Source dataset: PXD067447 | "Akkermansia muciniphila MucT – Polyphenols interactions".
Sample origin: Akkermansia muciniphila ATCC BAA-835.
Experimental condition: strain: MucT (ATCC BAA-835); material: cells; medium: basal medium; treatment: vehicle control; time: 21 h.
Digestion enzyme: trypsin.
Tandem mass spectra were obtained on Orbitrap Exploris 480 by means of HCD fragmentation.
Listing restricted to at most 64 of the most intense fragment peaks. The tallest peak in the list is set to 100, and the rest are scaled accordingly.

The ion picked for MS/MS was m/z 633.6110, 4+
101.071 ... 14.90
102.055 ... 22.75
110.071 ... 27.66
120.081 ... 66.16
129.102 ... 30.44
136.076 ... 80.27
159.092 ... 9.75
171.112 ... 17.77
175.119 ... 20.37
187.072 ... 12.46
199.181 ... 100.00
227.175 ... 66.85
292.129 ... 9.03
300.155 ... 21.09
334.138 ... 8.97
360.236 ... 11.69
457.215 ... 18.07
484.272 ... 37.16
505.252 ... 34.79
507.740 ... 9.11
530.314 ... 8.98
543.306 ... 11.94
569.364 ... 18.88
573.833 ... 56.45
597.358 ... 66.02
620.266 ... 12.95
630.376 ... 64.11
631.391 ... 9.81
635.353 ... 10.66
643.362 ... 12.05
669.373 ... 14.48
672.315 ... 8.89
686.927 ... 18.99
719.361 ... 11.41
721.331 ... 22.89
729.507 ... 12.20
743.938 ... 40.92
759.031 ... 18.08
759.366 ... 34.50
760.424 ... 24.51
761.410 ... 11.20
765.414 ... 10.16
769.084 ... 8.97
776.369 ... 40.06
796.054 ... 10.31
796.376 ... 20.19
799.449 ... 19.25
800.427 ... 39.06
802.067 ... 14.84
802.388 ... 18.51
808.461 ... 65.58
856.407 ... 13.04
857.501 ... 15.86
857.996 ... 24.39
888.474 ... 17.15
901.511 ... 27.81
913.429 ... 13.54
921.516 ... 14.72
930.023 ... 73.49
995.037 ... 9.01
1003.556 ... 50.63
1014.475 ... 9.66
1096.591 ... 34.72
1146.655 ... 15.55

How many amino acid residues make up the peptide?
A total of 23 residues.

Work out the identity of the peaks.
y1 +R = 175.12, y3 +GK = 360.24, y6 +KLK = 729.51, y9++ +NTD = 530.31, y10 +S = 1146.66, y10++ = 573.83, y11++ +L = 630.38, y13++ +NL = 743.94, y14++ +E = 808.46, y15++ +V = 858.00, y16++ +S = 901.51, y17++ +G = 930.02, y18++ +F = 1003.56, y18+++ = 669.37, y20++ +GE = 1096.59, y21+++ +I = 769.08, b2 +LL = 227.18, y17-NH3++ = 921.52, y18-NH3++ = 995.04, a2 = 199.18, internal-IG = 171.11, internal-GE = 187.07, internal-FGS = 292.13, internal-IGE = 300.16, internal-GEF = 334.14, imm. E = 102.06, imm. F = 120.08

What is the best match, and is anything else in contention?
1. LLIGEFGSVENLLSNTDKLKGKR | 99%

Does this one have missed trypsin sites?
3 missed: after K18, K20 and K22.

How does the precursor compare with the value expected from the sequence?
The calculated value is m/z 633.6102, and the resulting error is +1.2 ppm.